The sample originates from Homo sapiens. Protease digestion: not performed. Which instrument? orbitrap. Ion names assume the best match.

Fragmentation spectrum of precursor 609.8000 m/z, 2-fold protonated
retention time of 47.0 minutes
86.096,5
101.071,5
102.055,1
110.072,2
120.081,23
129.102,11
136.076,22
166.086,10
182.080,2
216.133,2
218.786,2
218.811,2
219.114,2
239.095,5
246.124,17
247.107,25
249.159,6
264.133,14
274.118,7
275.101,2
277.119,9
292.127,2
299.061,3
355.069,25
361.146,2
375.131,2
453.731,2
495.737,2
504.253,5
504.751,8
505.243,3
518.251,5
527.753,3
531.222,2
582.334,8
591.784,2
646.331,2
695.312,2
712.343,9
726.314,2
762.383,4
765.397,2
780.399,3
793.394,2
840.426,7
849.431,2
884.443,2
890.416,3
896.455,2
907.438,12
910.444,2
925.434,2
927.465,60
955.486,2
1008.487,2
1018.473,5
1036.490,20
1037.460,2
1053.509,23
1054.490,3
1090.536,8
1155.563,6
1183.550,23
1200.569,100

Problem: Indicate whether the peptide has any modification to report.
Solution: No, nothing to report.

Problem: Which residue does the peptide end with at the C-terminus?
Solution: Phenylalanine, written F.

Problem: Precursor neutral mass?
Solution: Evaluating 2 × (m/z − 1.00728) gives 1217.585 Da.

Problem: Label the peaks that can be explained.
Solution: y1 +F 166.09, y5 712.34, y6 +K 840.43, y7 +S 927.47, y8 +Y 1090.54, b2 +QY 292.13, b8 1053.51, y2-H2O 277.12, y5-NH3 695.31, y7-NH3 910.44, b2-H2O 274.12, b2-NH3 275.10, b3-H2O 361.15, b5-NH3 646.33, b6-NH3 793.39, b7-NH3 907.44, b7-H2O 2+ 453.73, b8-NH3 1036.49, b8-H2O 2+ 518.25, a1 101.07, a2 264.13, internal SK 216.13, Imm-E 102.06, Imm-F 120.08, Imm-Y 136.08

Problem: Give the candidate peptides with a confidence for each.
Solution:
1) QYSKRFNEF, secure, 99%

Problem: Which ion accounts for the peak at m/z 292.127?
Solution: The peak at m/z 292.127 comes from b2, that is, the first 2 residues (QY), charge 1+.